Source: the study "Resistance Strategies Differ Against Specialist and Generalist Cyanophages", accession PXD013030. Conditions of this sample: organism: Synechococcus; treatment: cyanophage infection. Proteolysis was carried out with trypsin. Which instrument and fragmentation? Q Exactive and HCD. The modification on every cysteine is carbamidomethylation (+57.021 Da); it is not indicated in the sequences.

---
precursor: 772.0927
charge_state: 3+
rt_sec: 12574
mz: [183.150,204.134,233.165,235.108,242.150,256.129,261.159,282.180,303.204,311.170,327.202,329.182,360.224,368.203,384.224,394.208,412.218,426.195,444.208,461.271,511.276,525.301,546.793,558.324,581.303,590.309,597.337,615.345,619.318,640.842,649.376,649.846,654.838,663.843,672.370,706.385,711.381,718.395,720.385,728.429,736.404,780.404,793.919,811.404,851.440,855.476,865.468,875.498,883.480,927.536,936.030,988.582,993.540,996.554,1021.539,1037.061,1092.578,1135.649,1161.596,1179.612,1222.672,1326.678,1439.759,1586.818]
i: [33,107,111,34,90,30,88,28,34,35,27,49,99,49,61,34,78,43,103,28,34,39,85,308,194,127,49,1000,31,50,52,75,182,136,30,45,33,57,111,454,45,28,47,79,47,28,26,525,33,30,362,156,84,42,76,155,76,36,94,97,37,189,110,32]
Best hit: AGLSDPNRPIASFLFLGPTGVGK
Probability correct: 65%
Could also be: AGLSDPNRPIASFIFLGPTGVGK (prob. 35%)
The sequence fits with Ile and with Leu.
Measured neutral mass: 2313.256 Da
Identified fragments (top candidate): y(2) 204.13, y(3) 303.20, y(4) 360.22, y(5) 461.27, y(6) 558.32, y(7) 615.35, y(8) 728.43, y(9) 875.50, y(10) 988.58, y(11) 1135.65, y(12) 1222.67, y(18)^2 936.03, y(19)^2 993.54, y(20)^2 1037.06, b(3) 242.15, b(4) 329.18, b(5) 444.21, b(8) 811.40, b(10) 1021.54, b(10)^2 511.28, b(11) 1092.58, b(11)^2 546.79, b(12) 1179.61, b(12)^2 590.31, b(13) 1326.68, b(13)^2 663.84, b(14) 1439.76, b(14)^2 720.39, b(15) 1586.82, b(15)^2 793.92, y(7)-H2O 597.34, b(4)-H2O 311.17, b(5)-H2O 426.20, b(12)-H2O 1161.60, b(12)-H2O^2 581.30, b(13)-H2O^2 654.84, b(14)-H2O^2 711.38, internal-FL-CO 233.17, internal-SF 235.11, internal-GPT 256.13, internal-FL 261.16, internal-PIA 282.18, internal-PNR 368.20, internal-PTGVG 412.22, internal-PNRPIA 649.38